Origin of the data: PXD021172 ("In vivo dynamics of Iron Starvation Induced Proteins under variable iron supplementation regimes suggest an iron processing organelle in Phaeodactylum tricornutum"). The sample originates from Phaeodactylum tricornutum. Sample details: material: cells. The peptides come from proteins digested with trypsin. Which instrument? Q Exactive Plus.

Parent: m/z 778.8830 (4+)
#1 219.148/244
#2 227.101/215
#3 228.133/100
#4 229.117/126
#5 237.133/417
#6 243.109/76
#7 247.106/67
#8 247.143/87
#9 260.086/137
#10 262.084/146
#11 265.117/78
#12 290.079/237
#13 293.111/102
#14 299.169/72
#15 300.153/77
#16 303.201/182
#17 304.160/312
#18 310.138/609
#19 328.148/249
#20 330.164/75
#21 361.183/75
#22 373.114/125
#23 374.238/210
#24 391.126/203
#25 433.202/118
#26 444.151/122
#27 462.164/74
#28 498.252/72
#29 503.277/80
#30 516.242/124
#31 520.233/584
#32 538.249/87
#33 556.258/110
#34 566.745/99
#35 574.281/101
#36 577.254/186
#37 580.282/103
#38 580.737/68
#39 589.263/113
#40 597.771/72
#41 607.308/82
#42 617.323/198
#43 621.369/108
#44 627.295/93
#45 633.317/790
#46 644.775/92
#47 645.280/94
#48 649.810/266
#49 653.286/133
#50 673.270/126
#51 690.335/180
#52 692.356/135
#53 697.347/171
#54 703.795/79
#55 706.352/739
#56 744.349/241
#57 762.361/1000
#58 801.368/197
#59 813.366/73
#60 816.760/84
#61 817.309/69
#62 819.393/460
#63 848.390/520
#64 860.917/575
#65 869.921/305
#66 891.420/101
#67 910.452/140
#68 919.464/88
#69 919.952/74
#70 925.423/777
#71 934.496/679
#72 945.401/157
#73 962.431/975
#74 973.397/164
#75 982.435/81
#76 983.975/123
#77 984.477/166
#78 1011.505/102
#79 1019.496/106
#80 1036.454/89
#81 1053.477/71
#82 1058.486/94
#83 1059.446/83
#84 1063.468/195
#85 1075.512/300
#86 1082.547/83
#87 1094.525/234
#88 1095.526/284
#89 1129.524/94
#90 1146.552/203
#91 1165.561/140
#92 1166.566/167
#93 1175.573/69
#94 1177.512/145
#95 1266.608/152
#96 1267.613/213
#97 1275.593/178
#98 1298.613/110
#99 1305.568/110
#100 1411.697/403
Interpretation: HVFC[Carbamidomethyl]EKPIATDLPETVEAINAC[Carbamidomethyl]NEAGVK (0.99)
Chemical formula: C134H214N36O45S2
Error: +0.8 ppm
Precursor neutral mass: 3111.503 Da
Residues the ladder does not order: H1-V2, F3-E5, P7-I8, T10-D11, P13-E14, A21-C22, G26-K28
Fragment assignments: 228.13 [AGV internal], 237.13 [b2], 299.17 [AIN internal], 300.15 [VEA internal], 303.20 [y3], 310.14 [PET-H2O internal], 328.15 [PET internal], 330.16 [TDL internal], 374.24 [y4], 498.25 [PIATD internal], 503.28 [y5], 556.26 [PETVE internal], 580.28 [b15^3+], 617.32 [y6], 627.30 [PETVEA internal], 645.28 [a5], 649.81 [b11^2+], 673.27 [b5], 697.35 [b12-H2O^2+], 706.35 [b12^2+], 801.37 [b6], 819.39 [b14^2+], 848.39 [y8], 860.92 [b15-H2O^2+], 869.92 [b15^2+], 919.46 [b16^2+], 945.40 [y9-NH3], 962.43 [y9], 983.98 [b17^2+], 984.48 [b17^2+ isotope], 1011.51 [b8], 1019.50 [b18^2+], 1058.49 [y10-NH3], 1075.51 [y10], 1082.55 [b9], 1129.52 [y11-NH3], 1146.55 [y11], 1166.57 [b10-NH3], 1275.59 [y12], 1298.61 [b11], 1411.70 [b12]
Apparently also in the isolation window: C[Carbamidomethyl]ETAC[Carbamidomethyl]PTDFLSVR/2 at m/z 778.35, with 290.08 [b2], 391.13 [b3], 462.16 [b4], 621.37 [y5], 934.50 [y8], 1094.53 [y9], 1165.56 [y10], 1266.61 [y11]